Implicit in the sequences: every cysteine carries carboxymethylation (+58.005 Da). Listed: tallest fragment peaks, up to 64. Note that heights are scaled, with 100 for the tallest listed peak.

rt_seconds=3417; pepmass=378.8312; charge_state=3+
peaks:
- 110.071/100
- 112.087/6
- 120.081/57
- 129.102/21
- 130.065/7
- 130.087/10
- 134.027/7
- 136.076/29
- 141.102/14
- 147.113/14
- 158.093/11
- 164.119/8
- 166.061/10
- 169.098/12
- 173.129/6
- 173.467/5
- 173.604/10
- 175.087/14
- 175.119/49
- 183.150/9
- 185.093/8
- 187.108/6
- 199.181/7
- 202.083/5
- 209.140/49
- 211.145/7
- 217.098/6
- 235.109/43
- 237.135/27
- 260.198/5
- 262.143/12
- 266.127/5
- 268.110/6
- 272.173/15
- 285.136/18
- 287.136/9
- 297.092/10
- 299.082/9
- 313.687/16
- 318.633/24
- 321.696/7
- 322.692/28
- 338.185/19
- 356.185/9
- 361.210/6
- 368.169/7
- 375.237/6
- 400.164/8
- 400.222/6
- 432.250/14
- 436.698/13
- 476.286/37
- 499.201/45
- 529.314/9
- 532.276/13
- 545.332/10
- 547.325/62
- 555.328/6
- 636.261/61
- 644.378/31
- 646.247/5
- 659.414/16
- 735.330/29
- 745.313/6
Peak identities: y1 +R = 175.12 | y2 +Y = 338.19 | y3 +C = 499.20 | y4 +H = 636.26 | y4^2+ = 318.63 | y5 +V = 735.33 | y5^2+ = 368.17 | y6^2+ +H = 436.70 | b3 +DFH = 400.16 | y1-NH3 = 158.09 | a2 = 235.11 | internal-HV-CO = 209.14 | internal-HV = 237.14 | internal-FH = 285.14 | internal-HC = 299.08 | H immonium = 110.07 | R-NH3 immonium = 112.09 | F immonium = 120.08 | Y immonium = 136.08
ID: DFHVHCYR
Confidence: 0.99
Modifications: only the fixed ones
Monoisotopic mass: 1133.4713 Da
Error: +0.4 ppm
Explained intensity: 53%
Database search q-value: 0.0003
Taxon: Homo sapiens
Precursor neutral mass: 1133.472 Da
Stretches of unproven order: D1-F2

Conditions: Source organism: Homo sapiens. Sample details: material: immortalized podocytes, streptavidin pulldown; treatment: BioID bait Rac1; genotype: wild type. Proteolysis: trypsin. Instrument: Orbitrap Fusion.